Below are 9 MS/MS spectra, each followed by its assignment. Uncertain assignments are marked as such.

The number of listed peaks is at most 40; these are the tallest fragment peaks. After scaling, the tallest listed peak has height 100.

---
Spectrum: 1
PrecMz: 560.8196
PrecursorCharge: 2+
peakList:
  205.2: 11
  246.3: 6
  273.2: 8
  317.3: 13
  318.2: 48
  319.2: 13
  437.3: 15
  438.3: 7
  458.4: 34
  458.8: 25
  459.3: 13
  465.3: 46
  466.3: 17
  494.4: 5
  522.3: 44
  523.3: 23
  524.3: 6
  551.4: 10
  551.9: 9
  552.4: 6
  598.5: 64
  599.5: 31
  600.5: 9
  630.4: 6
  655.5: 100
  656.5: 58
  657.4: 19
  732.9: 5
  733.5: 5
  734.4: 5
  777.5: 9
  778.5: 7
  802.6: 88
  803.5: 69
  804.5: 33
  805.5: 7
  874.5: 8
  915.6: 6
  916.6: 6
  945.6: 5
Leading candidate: GFLFGPALAAR via the M+1 peak (confidence 99%)
Calculated mass: 1118.6237 Da
Protein: Adenine phosphoribosyltransferase (apt, B7GR20)
Taxon: Bifidobacterium longum
Ion assignments: 246.3: y2 | 317.3: y3 | 598.5: y6 | 655.5: y7 | 802.6: y8 | 915.6: y9 | 458.4: y9++ | 205.2: b2 | 318.2: b3 | 465.3: b4 | 522.3: b5 | 874.5: b9 | 945.6: b10 | 437.3: a4 | 494.4: a5 | 551.4: parent-H2O++ | 466.3: b4 isotope | 599.5: y6 isotope

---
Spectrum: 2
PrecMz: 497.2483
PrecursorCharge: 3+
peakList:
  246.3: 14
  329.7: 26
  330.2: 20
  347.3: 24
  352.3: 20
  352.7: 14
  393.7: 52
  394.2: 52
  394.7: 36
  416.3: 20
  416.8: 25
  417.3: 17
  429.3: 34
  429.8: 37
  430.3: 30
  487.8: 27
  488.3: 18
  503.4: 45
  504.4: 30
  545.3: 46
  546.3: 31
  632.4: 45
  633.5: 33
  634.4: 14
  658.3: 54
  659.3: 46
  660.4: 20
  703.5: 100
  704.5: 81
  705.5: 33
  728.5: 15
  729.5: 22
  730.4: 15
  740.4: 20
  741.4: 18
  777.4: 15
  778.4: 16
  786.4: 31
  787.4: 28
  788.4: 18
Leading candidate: HYDELQAEGVSLK via the M+1 peak (confidence 99%)
Calculated mass: 1487.7256 Da
Protein: Glucose-6-phosphate isomerase (pgi, B7GN32)
Taxon: Bifidobacterium longum
Ion assignments: 347.3: y3 | 503.4: y5 | 632.4: y6 | 703.5: y7 | 352.3: y7++ | 545.3: b4 | 658.3: b5 | 329.7: b5++ | 786.4: b6 | 393.7: b6++ | 429.3: b7++ | 416.3: b3 or y8++

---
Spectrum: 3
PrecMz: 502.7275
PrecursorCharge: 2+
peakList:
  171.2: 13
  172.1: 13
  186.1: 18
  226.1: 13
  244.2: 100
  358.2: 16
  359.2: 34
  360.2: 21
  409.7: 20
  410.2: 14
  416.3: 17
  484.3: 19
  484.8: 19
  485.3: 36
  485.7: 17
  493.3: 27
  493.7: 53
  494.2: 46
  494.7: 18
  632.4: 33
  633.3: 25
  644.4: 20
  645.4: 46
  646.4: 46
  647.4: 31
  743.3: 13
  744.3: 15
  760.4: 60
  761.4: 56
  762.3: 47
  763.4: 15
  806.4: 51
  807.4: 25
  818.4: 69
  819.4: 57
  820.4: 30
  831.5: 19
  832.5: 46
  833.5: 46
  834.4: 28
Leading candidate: ANWESGDPK via the M+1 peak (confidence 99%)
Calculated mass: 1002.4407 Da
Protein: ATP synthase subunit alpha (atpA, B7GTZ1)
Taxon: Bifidobacterium longum
Ion assignments: 244.2: y2 | 359.2: y3 | 416.3: y4 | 632.4: y6 | 818.4: y7 | 409.7: y7++ | 186.1: b2 | 645.4: b6 | 760.4: b7 | 226.1: y2-H2O | 484.3: b4-NH3 | 743.3: b7-NH3 | 493.3: parent-H2O++

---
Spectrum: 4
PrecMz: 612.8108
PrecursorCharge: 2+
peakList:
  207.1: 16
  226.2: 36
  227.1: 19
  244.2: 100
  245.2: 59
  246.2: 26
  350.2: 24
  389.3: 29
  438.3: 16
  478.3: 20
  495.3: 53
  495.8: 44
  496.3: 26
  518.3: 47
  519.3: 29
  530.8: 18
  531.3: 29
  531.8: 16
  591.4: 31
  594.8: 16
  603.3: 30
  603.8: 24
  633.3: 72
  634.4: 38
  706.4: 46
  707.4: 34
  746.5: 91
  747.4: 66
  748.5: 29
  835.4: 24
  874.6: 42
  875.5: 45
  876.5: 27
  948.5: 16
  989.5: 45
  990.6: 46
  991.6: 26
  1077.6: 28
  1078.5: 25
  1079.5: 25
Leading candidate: YADKIDELEK via the M+1 peak (confidence 99%)
Calculated mass: 1222.6081 Da
Protein: Fructose-6-phosphate phosphoketolase (Blon_1722, B7GSW8)
Taxon: Bifidobacterium longum
Ion assignments: 389.3: y3 | 518.3: y4 | 633.3: y5 | 746.5: y6 | 874.6: y7 | 989.5: y8 | 495.3: y8++ | 350.2: b3 | 478.3: b4 | 591.4: b5 | 706.4: b6 | 835.4: b7 | 948.5: b8 | 1077.6: b9 | 207.1: a2 | 603.3: parent-H2O++ | 634.4: y5 isotope

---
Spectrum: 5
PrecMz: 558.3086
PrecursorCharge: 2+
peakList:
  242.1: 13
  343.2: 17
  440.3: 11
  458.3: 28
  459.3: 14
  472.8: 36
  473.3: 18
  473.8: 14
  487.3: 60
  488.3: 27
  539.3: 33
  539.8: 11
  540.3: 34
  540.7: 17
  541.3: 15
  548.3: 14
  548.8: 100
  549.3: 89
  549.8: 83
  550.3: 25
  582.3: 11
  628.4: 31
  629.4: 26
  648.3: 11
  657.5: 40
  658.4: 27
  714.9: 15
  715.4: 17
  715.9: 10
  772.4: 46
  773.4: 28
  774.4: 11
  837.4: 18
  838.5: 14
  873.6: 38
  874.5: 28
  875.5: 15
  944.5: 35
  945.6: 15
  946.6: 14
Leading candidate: GIATDVAPTAAK via the M+1 peak (confidence 90%)
Calculated mass: 1113.6030 Da
Protein: Histidine--tRNA ligase (hisS, B7GPS9)
Taxon: Bifidobacterium longum
Ion assignments: 487.3: y5 | 657.5: y7 | 772.4: y8 | 873.6: y9 | 944.5: y10 | 472.8: y10++ | 242.1: b3 | 343.2: b4 | 458.3: b5 | 628.4: b7 | 440.3: b5-H2O | 539.3: b6-H2O | 548.8: parent-H2O++ | 488.3: y5 isotope | 773.4: y8 isotope | 945.6: y10 isotope

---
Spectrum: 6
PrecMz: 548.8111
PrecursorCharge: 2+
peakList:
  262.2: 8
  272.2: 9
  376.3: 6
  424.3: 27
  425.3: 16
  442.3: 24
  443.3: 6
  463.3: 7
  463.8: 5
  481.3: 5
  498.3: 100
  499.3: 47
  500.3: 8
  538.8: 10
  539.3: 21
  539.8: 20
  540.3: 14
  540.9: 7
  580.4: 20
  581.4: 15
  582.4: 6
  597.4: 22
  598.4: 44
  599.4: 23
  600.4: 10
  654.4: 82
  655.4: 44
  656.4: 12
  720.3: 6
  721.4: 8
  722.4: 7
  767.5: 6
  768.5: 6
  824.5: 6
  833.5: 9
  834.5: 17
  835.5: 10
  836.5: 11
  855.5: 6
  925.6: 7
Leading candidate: AVASIGVPEPR via the M+1 peak (confidence 99%)
Calculated mass: 1094.6084 Da
Protein: Ribosome-recycling factor (frr, B7GQS1)
Taxon: Bifidobacterium longum
Ion assignments: 272.2: y2 | 498.3: y4 | 597.4: y5 | 654.4: y6 | 767.5: y7 | 925.6: y9 | 463.3: y9++ | 442.3: b5 | 598.4: b7 | 824.5: b9 | 836.5: y8-H2O | 424.3: b5-H2O | 580.4: b7-H2O or y5-NH3 | 539.3: parent-H2O++ | 443.3: b5 isotope | 599.4: b7 isotope | 655.4: y6 isotope

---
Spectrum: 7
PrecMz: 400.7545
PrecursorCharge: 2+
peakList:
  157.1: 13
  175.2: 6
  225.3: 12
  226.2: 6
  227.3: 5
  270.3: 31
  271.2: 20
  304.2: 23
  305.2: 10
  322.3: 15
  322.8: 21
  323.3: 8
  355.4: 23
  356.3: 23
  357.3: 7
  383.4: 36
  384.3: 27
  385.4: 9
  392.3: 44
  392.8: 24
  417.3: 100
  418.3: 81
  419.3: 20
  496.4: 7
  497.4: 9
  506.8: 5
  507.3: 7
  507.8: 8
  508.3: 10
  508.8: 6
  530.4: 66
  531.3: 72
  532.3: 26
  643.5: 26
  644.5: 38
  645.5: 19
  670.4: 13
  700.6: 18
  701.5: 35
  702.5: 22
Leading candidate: VGLILER via the M+1 peak (confidence 99%)
Calculated mass: 798.4963 Da
Protein: Glutamine synthetase (Blon_1893, B7GTQ8)
Taxon: Bifidobacterium longum
Ion assignments: 175.2: y1 | 304.2: y2 | 417.3: y3 | 530.4: y4 | 643.5: y5 | 322.3: y5++ | 700.6: y6 | 157.1: b2 | 270.3: b3 | 383.4: b4 | 496.4: b5 | 355.4: a4

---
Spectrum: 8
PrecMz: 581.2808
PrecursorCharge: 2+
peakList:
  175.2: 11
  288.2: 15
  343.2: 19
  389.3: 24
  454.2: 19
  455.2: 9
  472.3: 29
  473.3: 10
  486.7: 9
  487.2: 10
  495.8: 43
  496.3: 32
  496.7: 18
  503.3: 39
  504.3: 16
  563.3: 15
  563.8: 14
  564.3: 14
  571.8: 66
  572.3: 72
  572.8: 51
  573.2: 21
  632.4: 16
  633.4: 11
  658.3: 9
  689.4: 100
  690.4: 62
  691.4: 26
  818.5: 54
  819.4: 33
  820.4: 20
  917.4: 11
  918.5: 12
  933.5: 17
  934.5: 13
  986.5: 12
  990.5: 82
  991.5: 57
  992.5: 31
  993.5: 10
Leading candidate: GLGDEGENTIR via the M+1 peak (confidence 99%)
Calculated mass: 1159.5469 Da
Protein: Carbamoyl phosphate synthase large chain (carB, B7GPW2)
Taxon: Bifidobacterium longum
Ion assignments: 175.2: y1 | 288.2: y2 | 389.3: y3 | 503.3: y4 | 632.4: y5 | 689.4: y6 | 818.5: y7 | 933.5: y8 | 990.5: y9 | 495.8: y9++ | 343.2: b4 | 472.3: b5 | 658.3: b7 | 986.5: b10 | 486.7: y9-H2O++ | 454.2: b5-H2O | 571.8: parent-H2O++ | 473.3: b5 isotope | 504.3: y4 isotope | 819.4: y7 isotope | 934.5: y8 isotope | 991.5: y9 isotope

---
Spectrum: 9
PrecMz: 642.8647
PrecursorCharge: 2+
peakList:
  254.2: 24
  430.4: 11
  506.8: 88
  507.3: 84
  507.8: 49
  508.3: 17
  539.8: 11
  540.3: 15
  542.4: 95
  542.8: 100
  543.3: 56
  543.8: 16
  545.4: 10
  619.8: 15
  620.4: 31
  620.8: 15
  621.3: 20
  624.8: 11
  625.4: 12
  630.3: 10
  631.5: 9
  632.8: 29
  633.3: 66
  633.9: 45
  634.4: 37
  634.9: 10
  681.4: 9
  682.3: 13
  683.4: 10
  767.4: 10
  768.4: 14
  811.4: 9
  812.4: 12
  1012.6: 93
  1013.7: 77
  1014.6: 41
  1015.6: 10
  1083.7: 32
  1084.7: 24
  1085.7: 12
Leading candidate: VTAPEQIDGLIK via the M+1 peak (confidence 60%)
Ion assignments: 430.4: y4 | 545.4: y5 | 1012.6: y9 | 506.8: y9++ | 1083.7: y10 | 542.4: y10++ | 768.4: y7-H2O | 254.2: b3-H2O | 633.3: parent-H2O++ | 1084.7: y10 isotope

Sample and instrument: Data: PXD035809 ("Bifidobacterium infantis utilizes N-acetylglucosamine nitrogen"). The study's record names Bifidobacterium longum subsp. infantis and Bifidobacterium longum subsp. infantis ATCC 15697 = JCM 1222 = DSM 20088. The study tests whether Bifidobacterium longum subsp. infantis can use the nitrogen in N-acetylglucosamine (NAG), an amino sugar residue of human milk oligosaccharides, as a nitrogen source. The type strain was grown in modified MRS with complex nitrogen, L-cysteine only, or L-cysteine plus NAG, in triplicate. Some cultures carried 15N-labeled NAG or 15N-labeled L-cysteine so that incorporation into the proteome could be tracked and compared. Mid-exponential cell pellets, PBS-washed, lysed in SDS and sonicated; S-Trap reduction, alkylation and trypsin digestion; ZipTip C18 cleanup; Easy-nLC 1000 nanoLC on Orbitrap Fusion, label-free, PEAKS search with 15N as a variable modification. Sample conditions: strain: ATCC 15697 (UMA 272); material: cells; medium: modified MRS with L-cysteine 0.03% and N-acetylglucosamine 2%; treatment: 15N-labeled N-acetylglucosamine; time: mid-exponential phase. The protease used was trypsin. The instrument used was Orbitrap Fusion. Fragment masses are of low resolution, good to about 0.5 m/z.